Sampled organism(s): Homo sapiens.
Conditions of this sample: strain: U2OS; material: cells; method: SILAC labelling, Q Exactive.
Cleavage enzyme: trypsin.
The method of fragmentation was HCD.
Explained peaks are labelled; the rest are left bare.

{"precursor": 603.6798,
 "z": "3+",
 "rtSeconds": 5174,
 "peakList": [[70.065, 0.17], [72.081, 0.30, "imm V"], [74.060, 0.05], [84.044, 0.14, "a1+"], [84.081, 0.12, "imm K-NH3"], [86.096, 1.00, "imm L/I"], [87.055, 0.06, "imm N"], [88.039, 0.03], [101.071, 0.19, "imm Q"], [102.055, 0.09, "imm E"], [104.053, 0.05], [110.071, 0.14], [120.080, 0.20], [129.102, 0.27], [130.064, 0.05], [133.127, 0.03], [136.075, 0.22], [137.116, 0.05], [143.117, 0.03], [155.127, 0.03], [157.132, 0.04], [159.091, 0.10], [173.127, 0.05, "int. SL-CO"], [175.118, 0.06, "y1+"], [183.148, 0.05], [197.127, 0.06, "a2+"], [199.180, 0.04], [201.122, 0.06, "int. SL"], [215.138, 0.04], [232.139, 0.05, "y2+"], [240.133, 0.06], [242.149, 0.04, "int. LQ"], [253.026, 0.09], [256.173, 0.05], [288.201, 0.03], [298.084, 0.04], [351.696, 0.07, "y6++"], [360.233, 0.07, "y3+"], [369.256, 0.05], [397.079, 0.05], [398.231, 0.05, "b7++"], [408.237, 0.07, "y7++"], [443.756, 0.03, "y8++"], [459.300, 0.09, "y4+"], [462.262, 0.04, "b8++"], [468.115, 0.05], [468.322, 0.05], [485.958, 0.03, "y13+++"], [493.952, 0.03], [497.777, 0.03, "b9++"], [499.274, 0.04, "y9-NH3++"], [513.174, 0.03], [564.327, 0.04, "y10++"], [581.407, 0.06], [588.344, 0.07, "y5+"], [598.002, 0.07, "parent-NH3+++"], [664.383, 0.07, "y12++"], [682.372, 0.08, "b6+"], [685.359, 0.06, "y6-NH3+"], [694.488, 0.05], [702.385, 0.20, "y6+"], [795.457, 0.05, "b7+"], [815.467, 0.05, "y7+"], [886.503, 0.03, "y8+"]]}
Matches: {"(pyro)-QLEKSLLQALNEVKGR": "confident"}
Mods: cyclisation to pyroglutamate on the N-terminus
Formula: C79H137N23O25
Calculated mass: 1808.0156 Da
Protein: Cytoplasmic dynein 1 heavy chain 1 (DYNC1H1, Q14204)
Protein positions: 3744-3759
Taxon: Homo sapiens
Order not fixed by the main ion series: Q1-E3, S5-L6